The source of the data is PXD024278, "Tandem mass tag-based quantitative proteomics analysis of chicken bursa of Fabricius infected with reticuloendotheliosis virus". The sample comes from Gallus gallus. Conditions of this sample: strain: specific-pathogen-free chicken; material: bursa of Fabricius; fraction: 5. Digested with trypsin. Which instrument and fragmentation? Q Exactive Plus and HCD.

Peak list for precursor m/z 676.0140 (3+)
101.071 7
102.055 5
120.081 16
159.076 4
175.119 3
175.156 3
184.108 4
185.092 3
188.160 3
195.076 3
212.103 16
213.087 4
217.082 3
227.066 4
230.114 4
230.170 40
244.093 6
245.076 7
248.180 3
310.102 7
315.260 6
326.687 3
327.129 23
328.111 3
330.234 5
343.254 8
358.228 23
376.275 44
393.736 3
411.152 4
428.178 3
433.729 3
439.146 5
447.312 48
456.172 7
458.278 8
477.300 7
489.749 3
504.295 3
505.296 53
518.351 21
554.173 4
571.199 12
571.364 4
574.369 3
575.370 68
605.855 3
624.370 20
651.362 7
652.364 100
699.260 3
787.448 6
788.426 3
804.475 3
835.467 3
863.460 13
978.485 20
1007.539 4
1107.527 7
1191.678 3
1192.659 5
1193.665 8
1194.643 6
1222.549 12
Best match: [TMT6plex]-QFFPNDEDQTGAAK[TMT6plex] (0.99)
Elemental formula: C84[13C]8H138N20[15N]2O29
Matched intensity: 83%
Backbone bonds with an ion: 11 of 13
Source protein: Prolyl 4-hydroxylase subunit alpha-1 (P4HA1, A0A8V0ZHL9)
Protein positions: 123-136
Organism: Gallus gallus
Measured neutral mass: 2025.020 Da
Fragment ions: 101.071 imm. Q | 102.055 imm. E | 120.081 imm. F | 159.076 int(TG) | 184.108 int(PN-CO) | 212.103 int(PN) | 217.082 int(DE-CO) | 227.066 int(DE-H2O) | 230.114 int(QT) | 230.170 cleaved tag | 244.093 int(DQ) | 245.076 int(DE) | 327.129 int(PND) | 330.234 a1 | 358.228 b1 | 376.275 y1 | 393.736 y6-H2O^2 | 447.312 y2 | 456.172 int(PNDE) | 477.300 a2 | 505.296 b2 | 518.351 y3 | 571.199 int(PNDED) | 575.370 y4 | 624.370 a3 | 652.364 b3 | 699.260 int(PNDEDQ) | 787.448 y6-NH3 | 804.475 y6 | 835.467 a5 | 863.460 b5 | 978.485 b6 | 1107.527 b7 | 1222.549 b8